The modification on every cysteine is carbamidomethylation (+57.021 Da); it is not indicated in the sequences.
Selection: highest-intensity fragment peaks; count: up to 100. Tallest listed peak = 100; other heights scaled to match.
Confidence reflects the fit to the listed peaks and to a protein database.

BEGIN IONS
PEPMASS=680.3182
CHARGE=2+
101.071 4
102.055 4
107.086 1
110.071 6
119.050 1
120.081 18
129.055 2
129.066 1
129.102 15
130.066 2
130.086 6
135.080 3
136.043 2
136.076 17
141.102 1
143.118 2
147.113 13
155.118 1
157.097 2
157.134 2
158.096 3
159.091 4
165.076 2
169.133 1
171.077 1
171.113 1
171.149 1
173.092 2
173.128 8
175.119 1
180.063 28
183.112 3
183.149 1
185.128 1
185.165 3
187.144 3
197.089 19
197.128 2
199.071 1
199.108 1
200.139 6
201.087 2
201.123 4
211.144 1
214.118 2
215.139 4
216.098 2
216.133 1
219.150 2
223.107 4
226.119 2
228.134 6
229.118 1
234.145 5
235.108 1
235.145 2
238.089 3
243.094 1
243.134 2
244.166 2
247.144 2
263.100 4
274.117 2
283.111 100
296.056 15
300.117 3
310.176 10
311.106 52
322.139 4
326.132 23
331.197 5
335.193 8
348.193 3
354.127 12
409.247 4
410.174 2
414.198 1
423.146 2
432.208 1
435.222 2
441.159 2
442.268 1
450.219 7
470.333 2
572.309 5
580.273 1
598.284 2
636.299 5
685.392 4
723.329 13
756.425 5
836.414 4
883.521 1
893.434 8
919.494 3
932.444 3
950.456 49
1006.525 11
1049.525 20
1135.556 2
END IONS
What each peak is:
ion	m/z
y1 +K	147.113
y2 +S	234.145
y3 +T	335.193
y4 +D	450.219
y5 +W	636.299
y6 +S	723.329
y7 +L	836.414
y8 +G	893.434
y9 +G	950.456
y10 +V	1049.525
b2 +M[Dioxidation]F	311.106
b3 +V	410.174
y1-18	129.102
y1-17	130.086
y2-18	216.133
y4-18	432.208
y9-18	932.444
a1	136.043
a2	283.111
int(GL-28)	143.118
int(VG)	157.097
int(GL)	171.113
int(LS-28)	173.128
int(LS-18)	183.112
int(LS)	201.123
int(VGG)	214.118
int(FV-28)	219.150
int(GGL)	228.134
int(FV)	247.144
int(SW)	274.117
imm. F	120.081
imm. W	159.091
Possible identities:
1. M[Dioxidation]FVGGLSWDTSK - 80%
Precursor neutral mass: 1358.622 Da

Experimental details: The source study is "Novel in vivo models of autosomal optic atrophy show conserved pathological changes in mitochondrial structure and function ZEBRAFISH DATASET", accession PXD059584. Origin (species): Danio rerio. Conditions of this sample: material: larval heads. Digestion enzyme: trypsin. Note that the instrument was Q Exactive. Where isotope peaks gave a fragment's charge, it was converted to its singly charged m/z.